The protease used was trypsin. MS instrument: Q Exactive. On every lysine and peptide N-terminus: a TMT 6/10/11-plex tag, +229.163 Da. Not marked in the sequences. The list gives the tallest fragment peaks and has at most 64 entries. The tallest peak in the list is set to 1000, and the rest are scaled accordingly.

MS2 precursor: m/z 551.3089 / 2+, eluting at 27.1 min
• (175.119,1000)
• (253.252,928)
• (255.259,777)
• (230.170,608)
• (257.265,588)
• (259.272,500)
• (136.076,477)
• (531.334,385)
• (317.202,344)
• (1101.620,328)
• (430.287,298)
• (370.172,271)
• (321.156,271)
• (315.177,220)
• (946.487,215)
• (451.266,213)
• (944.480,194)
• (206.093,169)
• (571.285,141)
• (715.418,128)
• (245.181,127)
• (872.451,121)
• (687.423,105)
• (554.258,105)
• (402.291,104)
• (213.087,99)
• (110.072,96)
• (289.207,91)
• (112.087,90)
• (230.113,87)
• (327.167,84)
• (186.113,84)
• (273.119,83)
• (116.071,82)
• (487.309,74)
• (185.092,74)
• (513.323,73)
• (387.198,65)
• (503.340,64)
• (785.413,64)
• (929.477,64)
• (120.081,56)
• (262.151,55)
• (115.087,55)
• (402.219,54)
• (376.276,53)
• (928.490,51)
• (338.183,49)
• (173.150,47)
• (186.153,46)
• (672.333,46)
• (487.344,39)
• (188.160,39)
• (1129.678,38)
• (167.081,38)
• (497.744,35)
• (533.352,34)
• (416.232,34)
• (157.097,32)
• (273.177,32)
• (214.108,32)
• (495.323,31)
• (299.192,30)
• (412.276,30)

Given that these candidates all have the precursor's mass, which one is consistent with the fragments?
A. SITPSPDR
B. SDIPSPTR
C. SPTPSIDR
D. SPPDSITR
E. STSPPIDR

Answer: A, SITPSPDR. Matched b and y ions stand at 9 for A, 3 for B, 3 for C, 3 for D and 3 for E.

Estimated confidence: 0.98
Interpreted peaks: y1 (175.119), y3 (387.198), y5 (571.285), y6 (672.333), y7 (785.413), b1 (317.202), b2 (430.287), b3 (531.334), b5 (715.418), y2-NH3 (273.119), y3-NH3 (370.172), y5-NH3 (554.258), b2-H2O (412.276), b3-H2O (513.323), a1 (289.207), a2 (402.291), a3 (503.340), a5 (687.423), imm. R-NH3 (112.087), intact tag (230.170)